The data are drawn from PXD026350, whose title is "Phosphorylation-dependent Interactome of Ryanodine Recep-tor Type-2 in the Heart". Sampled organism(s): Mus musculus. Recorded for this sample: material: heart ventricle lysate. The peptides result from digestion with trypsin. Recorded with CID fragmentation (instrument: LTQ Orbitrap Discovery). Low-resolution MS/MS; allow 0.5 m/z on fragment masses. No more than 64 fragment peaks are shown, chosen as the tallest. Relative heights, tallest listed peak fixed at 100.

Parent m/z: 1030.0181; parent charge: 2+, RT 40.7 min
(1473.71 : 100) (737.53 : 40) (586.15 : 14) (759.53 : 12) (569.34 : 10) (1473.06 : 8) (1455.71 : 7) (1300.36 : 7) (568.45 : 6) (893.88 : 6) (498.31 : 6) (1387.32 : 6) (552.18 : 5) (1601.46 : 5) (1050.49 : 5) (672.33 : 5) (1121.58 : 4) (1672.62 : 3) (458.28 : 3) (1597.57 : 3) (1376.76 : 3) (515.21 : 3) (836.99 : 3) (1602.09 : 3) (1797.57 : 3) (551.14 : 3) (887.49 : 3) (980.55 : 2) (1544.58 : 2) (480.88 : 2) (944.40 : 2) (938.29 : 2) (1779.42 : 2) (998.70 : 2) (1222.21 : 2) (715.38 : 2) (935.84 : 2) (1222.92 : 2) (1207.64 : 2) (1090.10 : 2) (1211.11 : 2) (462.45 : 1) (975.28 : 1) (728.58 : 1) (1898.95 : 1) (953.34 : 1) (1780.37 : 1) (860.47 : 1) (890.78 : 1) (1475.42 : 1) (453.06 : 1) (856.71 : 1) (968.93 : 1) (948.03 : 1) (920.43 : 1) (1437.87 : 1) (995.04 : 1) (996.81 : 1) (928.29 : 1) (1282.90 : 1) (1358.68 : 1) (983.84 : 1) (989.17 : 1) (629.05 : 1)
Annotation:
672.33: y6+
759.53: y7+ +S
887.49: y8+ +Q
1050.49: y9+ +Y
1121.58: y10+ +A
1376.76: y13+ +PGT
1473.71: y14+ +P
737.53: y14++
1544.58: y15+ +A
1672.62: y17+ +AG
836.99: y17++
893.88: y18++ +N
944.40: y19++ +T
458.28: b4+
515.21: b5+ +G
586.15: b6+ +A
938.29: b10+
1300.36: b13+ +AYQ
1387.32: b14+ +S
1597.57: b16+ +PL
1797.57: b18+ +SL
552.18: y10-H2O++
1455.71: y14-H2O+
498.31: b5-NH3+
569.34: b6-NH3+
Best candidate: (cam)-NTNAGAPPGTAYQSPLSLSR
Reliability: 0.85
Alternatives: something unlisted - 0.15
Modified residues: carbamidomethylation on the N-terminus; Molecular formula: C87H139N27O31; Theoretical neutral mass: 2058.0130 Da; Error: +4.2 ppm; Intensity explained: 78%; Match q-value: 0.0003; Source protein: 2-oxoglutarate dehydrogenase complex component E1 (Ogdh, Q60597); Protein's organism: Mus musculus